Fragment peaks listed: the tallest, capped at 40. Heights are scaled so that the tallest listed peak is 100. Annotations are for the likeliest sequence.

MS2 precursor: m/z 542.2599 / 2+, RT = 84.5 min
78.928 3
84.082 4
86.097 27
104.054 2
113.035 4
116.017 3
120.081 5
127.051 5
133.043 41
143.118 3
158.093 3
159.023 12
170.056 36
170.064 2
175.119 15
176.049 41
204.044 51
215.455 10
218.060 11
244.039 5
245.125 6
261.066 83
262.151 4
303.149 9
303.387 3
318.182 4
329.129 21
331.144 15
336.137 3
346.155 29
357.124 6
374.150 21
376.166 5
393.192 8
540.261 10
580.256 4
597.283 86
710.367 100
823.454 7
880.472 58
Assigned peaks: 710.37 = y6, 597.28 = y5, 261.07 = b2, 880.47 = y8, 204.04 = b1, 176.05 = a1, 133.04 = immonium C(cam), 346.16 = a3, 86.10 = immonium L/I, 374.15 = b3, 175.12 = y1, 540.26 = y4, 393.19 = y3, 823.45 = y7, 245.13 = y2-NH3, 376.17 = y3-NH3, 120.08 = immonium F, 262.15 = y2, 318.18 = int IGF, 580.26 = y5-NH3, 158.09 = y1-NH3, 336.14 = int GFM, 104.05 = immonium M
Sequence: [Carbamyl]-C[Carbamidomethyl]GIIGFMSR
P(correct): 90%
Formula: C45H74N14O13S2; Calculated monoisotopic mass: 1082.5001 Da; Precursor mass error: +4.7 ppm; Explained intensity: 80%; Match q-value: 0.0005; Measured neutral mass: 1082.505 Da

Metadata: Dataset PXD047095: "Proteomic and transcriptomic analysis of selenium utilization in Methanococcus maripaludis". The biological source of the sample is Methanococcus maripaludis. Cell pellets lysed in urea/thiourea, reduced with DTT, alkylated with iodoacetamide, trypsin digested, ZipTip C18 desalted; nanoLC on Acclaim PepMap C18 with label-free DDA on a Q Exactive HF via NanoMate. Recorded for this sample: strain: JJ (DSM 2067); genome: CP026606; material: cells; medium: McSe medium. Digested with trypsin. Fragment ions were generated by HCD.